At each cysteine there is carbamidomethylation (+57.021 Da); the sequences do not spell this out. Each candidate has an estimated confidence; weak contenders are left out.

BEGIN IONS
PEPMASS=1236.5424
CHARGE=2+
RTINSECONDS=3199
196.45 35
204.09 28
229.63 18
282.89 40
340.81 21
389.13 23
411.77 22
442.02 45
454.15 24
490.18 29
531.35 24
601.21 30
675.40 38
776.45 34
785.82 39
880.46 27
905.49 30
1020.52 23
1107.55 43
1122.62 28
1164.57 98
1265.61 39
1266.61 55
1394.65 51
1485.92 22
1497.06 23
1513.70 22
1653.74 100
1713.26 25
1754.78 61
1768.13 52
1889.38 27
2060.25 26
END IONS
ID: VTEGSDETGSDETGSDETGSGTLLK
How sure: highly likely, 90%
PTMs: none; Monoisotopic mass: 2471.0671 Da; Error: +1.3 ppm; Explained intensity: 51%; Bond coverage: 11 of 24; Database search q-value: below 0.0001; Protein: NACHT domain-containing protein (A0A671V093); Precursor neutral mass: 2471.070 Da; Order not shown by the fragments: V1-E7, G9-D11, G19-S20, G21-K25
Fragment matches:
531.35: y5+
675.40: y7+
776.45: y8+
905.49: y9+
1020.52: y10+
1107.55: y11+
1164.57: y12+
1265.61: y13+
1394.65: y14+
1653.74: y17+
1754.78: y18+
389.13: internal-EGSD
1266.61: y13+ M+1

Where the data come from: Biological source: Sparus aurata. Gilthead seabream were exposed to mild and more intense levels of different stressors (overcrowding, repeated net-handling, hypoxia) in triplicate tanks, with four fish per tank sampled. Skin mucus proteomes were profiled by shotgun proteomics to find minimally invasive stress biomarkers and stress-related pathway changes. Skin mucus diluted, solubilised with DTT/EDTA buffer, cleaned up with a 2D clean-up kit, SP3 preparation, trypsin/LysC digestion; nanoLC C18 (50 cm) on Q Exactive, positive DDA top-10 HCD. Sample conditions: material: skin mucus; treatment: hypoxia. Digestion protease: trypsin. Acquisition instrument: Q Exactive.